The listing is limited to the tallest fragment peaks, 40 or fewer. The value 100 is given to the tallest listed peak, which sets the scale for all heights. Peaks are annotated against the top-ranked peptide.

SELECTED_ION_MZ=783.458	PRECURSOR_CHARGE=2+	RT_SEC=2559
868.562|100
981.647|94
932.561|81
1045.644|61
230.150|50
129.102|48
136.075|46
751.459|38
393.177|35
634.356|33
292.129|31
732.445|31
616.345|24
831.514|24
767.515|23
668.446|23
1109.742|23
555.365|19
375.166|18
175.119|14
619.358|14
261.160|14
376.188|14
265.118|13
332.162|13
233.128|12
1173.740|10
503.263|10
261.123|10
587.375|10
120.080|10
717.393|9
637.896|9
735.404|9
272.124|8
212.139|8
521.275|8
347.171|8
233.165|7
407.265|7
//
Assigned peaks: 175.12 (y(1)), 619.36 (y(5)), 732.45 (y(6)), 831.51 (y(7)), 932.56 (y(8)), 1045.64 (y(9)), 1173.74 (y(10)), 587.38 (y(10)²⁺), 637.90 (y(11)²⁺), 292.13 (b(3)), 393.18 (b(4)), 521.28 (b(5)), 634.36 (b(6)), 735.40 (b(7)), 555.37 (y(5)-CH4SO), 668.45 (y(6)-CH4SO), 767.52 (y(7)-CH4SO), 868.56 (y(8)-CH4SO), 981.65 (y(9)-CH4SO), 1109.74 (y(10)-CH4SO), 375.17 (b(4)-H2O), 503.26 (b(5)-H2O), 616.35 (b(6)-H2O), 717.39 (b(7)-H2O), 751.46 (prec-CH4SO²⁺), 212.14 (int. TK-H2O), 230.15 (int. TK), 265.12 (int. YT), 332.16 (int. IAM[Oxidation]), 136.08 (imm(Y))
First choice: AGYTKLTVIAM[Oxidation]IIR (prob. 99%)
Chemical formula: C71H124N18O19S; Bond coverage: 8 of 13

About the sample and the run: Source species: Prevotella intermedia ATCC 25611 = DSM 20706. Cleaved with trypsin. Instrument used: Orbitrap Fusion Lumos.